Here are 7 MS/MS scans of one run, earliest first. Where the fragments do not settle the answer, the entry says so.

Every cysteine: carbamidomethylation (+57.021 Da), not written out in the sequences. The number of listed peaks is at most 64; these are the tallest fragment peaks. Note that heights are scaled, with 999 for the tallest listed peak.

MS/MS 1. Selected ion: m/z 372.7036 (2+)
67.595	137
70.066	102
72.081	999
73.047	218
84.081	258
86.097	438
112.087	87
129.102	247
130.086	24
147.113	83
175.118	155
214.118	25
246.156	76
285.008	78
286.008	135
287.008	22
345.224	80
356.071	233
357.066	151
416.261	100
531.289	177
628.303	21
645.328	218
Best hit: VNDAVAR
Chance of being right: 0.99
Alternative assignments: nothing close
Matched intensity: 48%
Fragment matches: imm(V) 72.081 | imm(R-NH3) 112.087 | y1 175.118 | b2 214.118 | y2 246.156 | y3 345.224 | y4 416.261 | y5 531.289 | y6-NH3 628.303 | y6 645.328

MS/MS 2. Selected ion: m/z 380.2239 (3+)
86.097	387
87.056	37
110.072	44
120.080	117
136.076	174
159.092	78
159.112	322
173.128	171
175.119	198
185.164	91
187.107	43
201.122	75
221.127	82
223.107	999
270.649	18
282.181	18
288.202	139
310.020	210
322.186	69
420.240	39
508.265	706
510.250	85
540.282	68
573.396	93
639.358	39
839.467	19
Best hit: VSLSLVHDLR
Chance of being right: 0.99
Alternative assignments: nothing close
Matched intensity: 31%
Fragment matches: imm(L/I) 86.097 | imm(H) 110.072 | a2 159.112 | y1 175.119 | b2 187.107 | y4++ 270.649 | b3-H2O 282.181 | y2 288.202 | y7++ 420.240 | y4 540.282 | y5 639.358 | y7 839.467

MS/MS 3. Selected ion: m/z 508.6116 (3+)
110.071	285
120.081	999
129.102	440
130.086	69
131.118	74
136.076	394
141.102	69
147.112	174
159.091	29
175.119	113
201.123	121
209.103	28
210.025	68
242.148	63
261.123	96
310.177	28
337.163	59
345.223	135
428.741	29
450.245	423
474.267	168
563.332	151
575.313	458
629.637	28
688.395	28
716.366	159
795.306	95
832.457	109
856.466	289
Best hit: HAQLLEGSLTEGLR
Chance of being right: 0.99
Alternative assignments: nothing close
Matched intensity: 38%
Fragment matches: imm(H) 110.071 | y1 175.119 | b2 209.103 | b3 337.163 | y3 345.223 | b4 450.245 | y4 474.267 | b5 563.332 | y5 575.313 | y6 688.395 | y8 832.457

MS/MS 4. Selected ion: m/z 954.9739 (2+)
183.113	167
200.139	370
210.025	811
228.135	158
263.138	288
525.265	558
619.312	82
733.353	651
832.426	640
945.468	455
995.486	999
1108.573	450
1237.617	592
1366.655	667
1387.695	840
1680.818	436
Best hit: QVSDLEELYVNGSQTAR
Chance of being right: 0.50
Alternative assignments: QVSNLEELYVNGSQTAR isolated at M+1 (0.40)
More than one sequence is compatible with the scan.
Fragment matches, taking the likeliest candidate: a2 200.139 | b2 228.135 | int(YV) 263.138 | b5-H2O 525.265 | y6 619.312 | y7 733.353 | y8 832.426 | y9 995.486 | y10 1108.573 | y11 1237.617 | y12 1366.655

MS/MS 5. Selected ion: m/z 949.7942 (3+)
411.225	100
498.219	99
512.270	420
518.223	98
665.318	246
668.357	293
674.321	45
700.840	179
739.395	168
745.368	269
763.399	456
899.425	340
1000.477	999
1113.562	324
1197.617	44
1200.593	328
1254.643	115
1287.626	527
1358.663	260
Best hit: ADYSVKVPDGLDSAAASSITCAGVTTYK
Chance of being right: 0.90
Alternative assignments: nothing close
Matched intensity: 97%
Fragment matches: y3 411.225 | int(PDGLD) 498.219 | y4 512.270 | b5-H2O 518.223 | b13-H2O++ 665.318 | y6 668.357 | b13++ 674.321 | b14-H2O++ 700.840 | y7 739.395 | b15++ 745.368 | b7 763.399 | y8 899.425 | y9 1000.477 | y10 1113.562 | y11 1200.593 | y12 1287.626 | y13 1358.663

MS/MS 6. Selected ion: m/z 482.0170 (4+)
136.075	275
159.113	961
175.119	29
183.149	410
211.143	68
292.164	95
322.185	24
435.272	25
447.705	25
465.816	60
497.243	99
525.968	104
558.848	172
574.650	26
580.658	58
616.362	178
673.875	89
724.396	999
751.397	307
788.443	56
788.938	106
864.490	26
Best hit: SVYKTDDADRLILLFR
Chance of being right: 0.99
Alternative assignments: nothing close
Matched intensity: 76%
Fragment matches: imm(Y) 136.075 | a2 159.113 | y1 175.119 | int(YK) 292.164 | y2 322.185 | y3 435.272 | y7++ 465.816 | y13+++ 525.968 | y9++ 558.848 | y10++ 616.362 | y11++ 673.875 | y12++ 724.396 | y13++ 788.443 | y13++ iso1 788.938

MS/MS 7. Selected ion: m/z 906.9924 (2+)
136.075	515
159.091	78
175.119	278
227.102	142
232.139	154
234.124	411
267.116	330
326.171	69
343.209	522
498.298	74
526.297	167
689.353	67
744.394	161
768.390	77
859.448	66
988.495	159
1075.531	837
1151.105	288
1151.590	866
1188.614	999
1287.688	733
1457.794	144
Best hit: AVGGAGLVISEAVAVTADGR
Chance of being right: 0.90
Alternative assignments: nothing close
Matched intensity: 52%
Fragment matches: y1 175.119 | y2 232.139 | a7 498.298 | b7 526.297 | y7 689.353 | y9 859.448 | y10 988.495 | y11 1075.531 | y12 1188.614 | y13 1287.688 | y15 1457.794

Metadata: Species of origin: Pseudomonas putida KT2440. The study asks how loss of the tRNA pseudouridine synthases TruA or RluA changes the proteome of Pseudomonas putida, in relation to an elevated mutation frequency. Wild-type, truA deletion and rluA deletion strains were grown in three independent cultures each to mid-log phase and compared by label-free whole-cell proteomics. Proteins were digested with trypsin. MS/MS acquired on LTQ Orbitrap XL.